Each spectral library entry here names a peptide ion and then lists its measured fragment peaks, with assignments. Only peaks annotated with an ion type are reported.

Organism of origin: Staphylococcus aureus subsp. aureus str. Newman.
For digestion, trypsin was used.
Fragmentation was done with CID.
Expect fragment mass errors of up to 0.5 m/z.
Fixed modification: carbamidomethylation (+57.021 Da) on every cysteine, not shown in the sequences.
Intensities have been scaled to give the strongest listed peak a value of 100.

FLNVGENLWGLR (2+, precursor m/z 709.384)
233.10 4 [a2]
261.16 4 [b2]
345.26 14 [y3]
375.18 16 [b3]
446.29 12 [a4]
474.18 9 [b4]
531.32 24 [y4 or b5]
579.33 11 [y10^2]
635.84 6 [y11^2]
643.41 6 [b6-NH3]
644.43 8 [y5]
660.22 4 [b6]
757.40 4 [b7-NH3]
758.49 17 [y6]
870.56 8 [b8-NH3 or y7-NH3]
887.55 22 [y7]
926.48 4 [y8-H2O]
927.65 2 [y8-H2O 13C]
944.57 100 [y8]
945.74 2 [y8 13C]
1043.65 23 [y9]
1056.48 11 [b9-NH3]
1073.59 6 [b9]
1157.77 23 [y10]
1243.59 7 [b11]
ID confidence: high

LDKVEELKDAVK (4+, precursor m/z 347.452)
337.34 8 [y6^2]
386.98 10 [y10^3]
419.50 12 [y11-H2O^3]
425.35 100 [y11^3]
515.94 5 [y9^2]
ID confidence: high

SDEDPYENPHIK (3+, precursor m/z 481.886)
203.04 11 [b2]
332.21 3 [b3]
429.09 9 [b4-H2O]
447.17 8 [b4]
494.48 4 [y4]
499.37 69 [y8^2]
544.35 4 [b5]
556.86 34 [y9^2]
608.46 7 [y5]
612.41 38 [y10-H2O^2]
621.37 100 [y10^2]
678.82 13 [y11^2]
737.49 4 [y6]
ID confidence: high

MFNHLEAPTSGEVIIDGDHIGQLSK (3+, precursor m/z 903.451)
532.33 23 [y5]
592.18 14 [y11^2]
643.45 40 [b5]
644.51 10 [b5 13C]
645.45 19 [y6]
648.58 28 [y12^2]
657.82 30 [b12^2]
698.23 15 [y13^2]
707.65 47 [b13^2]
764.25 12 [b14^2]
772.38 38 [b6]
782.64 15 [y7]
811.18 30 [y23^3]
843.46 50 [b7]
844.43 25 [b7 13C]
933.97 62 [y18^2]
954.61 44 [y9]
955.73 16 [y9 13C]
960.27 13 [y19-H2O^2]
969.29 72 [y19^2]
1032.81 26 [b19^2]
1033.86 100 [y20^2]
1051.67 11 [y10-H2O]
1069.63 56 [y10]
1070.68 29 [y10 13C]
1089.37 31 [b20^2]
1090.35 71 [y21^2]
1158.90 10 [y22^2]
1181.94 25 [b22^2]
1182.72 72 [y11]
1183.71 36 [y11 13C]
1238.41 32 [b23^2]
1295.87 35 [y12]
1296.85 30 [y12 13C]
1314.69 21 [b12]
1315.73 11 [b12 13C]
1413.77 17 [b13]
1526.92 11 [b14]
ID confidence: high

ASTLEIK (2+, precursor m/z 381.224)
159.03 9 [b2]
293.15 39 [y5-H2O^2]
372.12 100 [p-H2O^2]
603.43 52 [y5]
ID confidence: fairly high